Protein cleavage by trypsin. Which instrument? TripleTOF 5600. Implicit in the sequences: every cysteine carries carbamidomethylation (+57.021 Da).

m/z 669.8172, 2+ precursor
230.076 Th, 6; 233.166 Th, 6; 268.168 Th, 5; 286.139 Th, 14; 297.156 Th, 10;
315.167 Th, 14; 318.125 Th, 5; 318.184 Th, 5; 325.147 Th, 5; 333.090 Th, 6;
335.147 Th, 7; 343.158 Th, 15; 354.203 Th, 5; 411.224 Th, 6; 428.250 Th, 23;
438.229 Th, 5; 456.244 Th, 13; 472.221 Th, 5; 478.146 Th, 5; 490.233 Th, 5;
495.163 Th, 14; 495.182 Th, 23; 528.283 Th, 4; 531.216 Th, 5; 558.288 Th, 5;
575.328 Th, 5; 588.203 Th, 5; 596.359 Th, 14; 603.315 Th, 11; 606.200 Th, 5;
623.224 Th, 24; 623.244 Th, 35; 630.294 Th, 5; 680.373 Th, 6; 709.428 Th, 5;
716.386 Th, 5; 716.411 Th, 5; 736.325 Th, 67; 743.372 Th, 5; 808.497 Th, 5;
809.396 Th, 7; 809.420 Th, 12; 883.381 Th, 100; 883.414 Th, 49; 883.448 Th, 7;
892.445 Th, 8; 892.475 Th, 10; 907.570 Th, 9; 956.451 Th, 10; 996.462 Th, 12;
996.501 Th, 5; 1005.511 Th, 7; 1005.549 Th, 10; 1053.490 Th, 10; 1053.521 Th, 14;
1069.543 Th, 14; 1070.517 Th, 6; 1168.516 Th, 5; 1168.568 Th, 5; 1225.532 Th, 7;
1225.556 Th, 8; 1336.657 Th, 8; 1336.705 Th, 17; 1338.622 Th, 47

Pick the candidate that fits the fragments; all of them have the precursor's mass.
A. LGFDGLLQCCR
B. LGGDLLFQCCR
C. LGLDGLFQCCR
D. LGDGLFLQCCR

Pick D, LGDGLFLQCCR.

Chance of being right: 99%
What each peak is:
internal GDG: 230.08
b3: 286.14
a4: 315.17
y2-17: 318.13
b4-18: 325.15
y2: 335.15
b4: 343.16
a5: 428.25
b5-18: 438.23
b5: 456.24
y3-17: 478.15
y7-17^2: 490.23
y3: 495.18
b6: 603.32
y4-17: 606.20
y4: 623.24
b7: 716.39
y5: 736.33
y6: 883.38
y7: 996.46
y8: 1053.49
y9: 1168.52
y10: 1225.56
parent: 1338.62